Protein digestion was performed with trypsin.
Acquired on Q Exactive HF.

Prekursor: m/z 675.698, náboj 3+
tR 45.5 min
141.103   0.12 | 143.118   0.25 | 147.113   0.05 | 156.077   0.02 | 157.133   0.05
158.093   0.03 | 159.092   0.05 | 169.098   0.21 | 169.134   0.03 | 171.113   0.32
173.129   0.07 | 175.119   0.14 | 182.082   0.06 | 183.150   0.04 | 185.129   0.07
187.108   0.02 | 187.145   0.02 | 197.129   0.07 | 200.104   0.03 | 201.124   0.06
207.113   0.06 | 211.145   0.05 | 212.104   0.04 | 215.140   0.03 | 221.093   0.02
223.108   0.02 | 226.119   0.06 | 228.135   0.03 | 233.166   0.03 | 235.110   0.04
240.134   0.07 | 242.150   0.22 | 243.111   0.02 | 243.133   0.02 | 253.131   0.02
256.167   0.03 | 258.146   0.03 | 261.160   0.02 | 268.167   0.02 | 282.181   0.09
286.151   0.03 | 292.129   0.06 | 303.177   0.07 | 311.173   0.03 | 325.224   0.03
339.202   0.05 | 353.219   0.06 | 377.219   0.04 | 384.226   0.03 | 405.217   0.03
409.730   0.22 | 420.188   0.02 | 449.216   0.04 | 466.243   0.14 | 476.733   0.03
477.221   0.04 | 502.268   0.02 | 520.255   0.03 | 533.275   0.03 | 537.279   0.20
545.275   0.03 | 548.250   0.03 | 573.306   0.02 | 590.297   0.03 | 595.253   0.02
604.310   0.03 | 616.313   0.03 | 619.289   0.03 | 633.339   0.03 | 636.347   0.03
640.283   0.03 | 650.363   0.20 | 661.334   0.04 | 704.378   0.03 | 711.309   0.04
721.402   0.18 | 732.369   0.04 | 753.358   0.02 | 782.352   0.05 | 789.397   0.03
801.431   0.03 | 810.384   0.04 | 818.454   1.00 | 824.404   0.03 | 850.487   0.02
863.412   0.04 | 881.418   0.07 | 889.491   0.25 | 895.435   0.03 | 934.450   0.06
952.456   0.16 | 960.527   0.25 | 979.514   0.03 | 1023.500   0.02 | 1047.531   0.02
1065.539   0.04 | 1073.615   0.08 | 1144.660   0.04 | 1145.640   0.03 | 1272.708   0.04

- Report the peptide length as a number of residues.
  The peptide has 22 residues.

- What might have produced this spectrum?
  * GLAYGGAYGAALAAPALAYGAR - 99%

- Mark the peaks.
  141.103 [int AP-28]; 143.118 [a2]; 157.133 [int LA-28]; 158.093 [y1-17]; 169.098 [int AP]; 171.113 [b2]; 175.119 [y1]; 185.129 [int LA]; 200.104 [int GAA]; 207.113 [int AY-28]; 221.093 [int YG]; 235.110 [int AY]; 240.134 [int AAP]; 242.150 [b3]; 256.167 [int AAL]; 282.181 [int PAL]; 286.151 [y3-17]; 292.129 [int AYG]; 303.177 [y3]; 311.173 [int AAPA]; 353.219 [int LAAP]; 377.219 [a4]; 405.217 [b4]; 409.730 [y8(2+)]; 449.216 [y4-17]; 466.243 [y4]; 520.255 [y5-17]; 537.279 [y5]; 573.306 [int PALAYG]; 590.297 [b7]; 633.339 [y6-17]; 650.363 [y6]; 704.378 [y7-17]; 721.402 [y7]; 753.358 [b8]; 801.431 [y8-17]; 810.384 [b9]; 818.454 [y8]; 863.412 [b10-18]; 881.418 [b10]; 889.491 [y9]; 934.450 [b11-18]; 952.456 [b11]; 960.527 [y10]; 1047.531 [b12-18]; 1065.539 [b12]; 1073.615 [y11]; 1144.660 [y12]; 1272.708 [y14]

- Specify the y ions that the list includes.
  y1, y3, y4, y5, y6, y7, y8, y9, y10, y11, y12 and y14.